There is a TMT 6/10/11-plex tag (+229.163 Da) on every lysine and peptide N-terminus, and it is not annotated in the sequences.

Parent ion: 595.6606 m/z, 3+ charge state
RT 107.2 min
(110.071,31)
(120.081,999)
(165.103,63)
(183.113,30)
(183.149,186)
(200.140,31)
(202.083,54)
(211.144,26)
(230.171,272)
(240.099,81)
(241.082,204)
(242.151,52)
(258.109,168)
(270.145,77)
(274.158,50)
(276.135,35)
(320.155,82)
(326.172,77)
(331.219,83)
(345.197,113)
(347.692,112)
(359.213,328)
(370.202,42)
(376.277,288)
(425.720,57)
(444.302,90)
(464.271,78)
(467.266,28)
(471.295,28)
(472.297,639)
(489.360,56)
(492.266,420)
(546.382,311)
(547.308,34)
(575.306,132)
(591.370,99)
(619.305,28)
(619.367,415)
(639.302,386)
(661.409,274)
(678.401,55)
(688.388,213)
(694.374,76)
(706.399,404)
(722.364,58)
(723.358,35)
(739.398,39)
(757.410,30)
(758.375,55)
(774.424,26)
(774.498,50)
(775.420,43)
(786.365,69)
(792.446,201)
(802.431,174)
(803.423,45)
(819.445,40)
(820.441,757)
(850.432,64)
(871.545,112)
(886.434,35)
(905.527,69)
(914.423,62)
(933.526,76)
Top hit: DFM[Oxidation]FQPLDGLK
P(correct): 99%
Could also be: none found
PTMs: oxidation on M3
Molecular formula: C77[13C]8H131N15[15N]2O22S
Theoretical neutral mass: 1783.9584 Da
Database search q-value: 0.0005
Protein: Disks large-associated protein 5 (DLGAP5, Q15398)
Species: Homo sapiens
Residues whose order the peaks leave open: none
What each peak is: imm F (120.081); intact tag (230.171); internal-PLD (326.172); b1 (345.197); y1 (376.277); a2 (464.271); y2 (489.360); b2 (492.266); y3 (546.382); b3-CH4SO (575.306); b3 (639.302); y4 (661.409); a4 (758.375); y5 (774.498); b4 (786.365); b5-CH4SO (850.432); y6 (871.545); a5 (886.434); b5 (914.423)

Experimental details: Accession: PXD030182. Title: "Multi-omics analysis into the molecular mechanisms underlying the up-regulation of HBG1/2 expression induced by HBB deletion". Taxonomy: Homo sapiens. The sample: strain: HUDEP2; material: cells; mixed conditions: wild type and HBB knockout. Proteins were subjected to digestion with trypsin. Measured on LTQ Orbitrap (HCD).